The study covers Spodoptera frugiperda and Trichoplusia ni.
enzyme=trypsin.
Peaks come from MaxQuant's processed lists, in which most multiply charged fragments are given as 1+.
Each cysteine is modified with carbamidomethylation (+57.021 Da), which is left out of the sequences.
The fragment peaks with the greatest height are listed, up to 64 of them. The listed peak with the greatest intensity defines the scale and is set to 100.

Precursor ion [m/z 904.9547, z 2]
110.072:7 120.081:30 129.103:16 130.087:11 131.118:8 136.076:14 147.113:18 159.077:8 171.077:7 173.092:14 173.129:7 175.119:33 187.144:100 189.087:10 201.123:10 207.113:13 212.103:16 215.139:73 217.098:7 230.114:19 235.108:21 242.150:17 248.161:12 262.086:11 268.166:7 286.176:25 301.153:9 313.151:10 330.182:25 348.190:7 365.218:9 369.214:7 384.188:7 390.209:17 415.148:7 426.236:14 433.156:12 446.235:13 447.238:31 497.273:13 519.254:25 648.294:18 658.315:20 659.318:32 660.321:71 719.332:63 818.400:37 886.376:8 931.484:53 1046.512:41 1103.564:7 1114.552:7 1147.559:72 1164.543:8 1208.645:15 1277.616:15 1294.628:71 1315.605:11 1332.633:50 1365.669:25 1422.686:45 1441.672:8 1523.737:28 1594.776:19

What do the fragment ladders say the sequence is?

Given a precursor m/z of 904.9547 and a charge of 2+, the neutral mass equals 1807.895 Da.

y series, read from the C-terminus, starting from water plus a proton (19.018):
y1 175.119: +156.101 = R
y3 390.209: +215.090 = a mass that would fit N + T, or Q + S
y4 519.254: +129.045 = E
y5 648.294: +129.040 = E
y6 719.332: +71.038 = A
y7 818.400: +99.068 = V
y8 931.484: +113.084 = L/I
y9 1046.512: +115.028 = D
y10 1147.559: +101.047 = T
y11 1294.628: +147.069 = F
y12 1365.669: +71.041 = A
y13 1422.686: +57.017 = G
y14 1523.737: +101.051 = T
y15 1594.776: +71.039 = A
The whole peptide (MH+) lies 214.13 above the last y ion, matching a mass that would fit L/I + T

Beginning at a proton (1.007), read the b ions from the N-terminus:
b2 215.139: +214.132 = a mass that would fit L/I + T
b3 286.176: +71.037 = A

What the steps support is <gap 214.132>ATGAFTDLVAEE<gap 215.090>R; they leave the rest open. Any L could be I.

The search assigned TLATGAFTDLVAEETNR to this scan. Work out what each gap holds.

214.132 = TL (calculated 214.132)
215.090 = TN (calculated 215.091)
Total: 1807.895 Da calculated, 1807.895 Da from the precursor.

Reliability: firm
Labelled peaks: a2 at 187.144 | b2 at 215.139 | y10 at 1147.559 | y11 at 1294.628 | y6 at 719.332 | y8 at 931.484 | y13 at 1422.686 | y9 at 1046.512 | y7 at 818.400 | y1 at 175.119 | imm. F at 120.081 | y14 at 1523.737 | y12 at 1365.669 | y4 at 519.254 | b3 at 286.176 | internal-ATG at 230.114 | y15 at 1594.776 | y5 at 648.294 | y3 at 390.209 | internal-ATG-18 at 212.103 | internal-AT at 173.092 | b5-18 at 426.236 | b6-18 at 497.273 | internal-ATGA at 301.153 | internal-TG at 159.077 | b3-18 at 268.166 | b4-18 at 369.214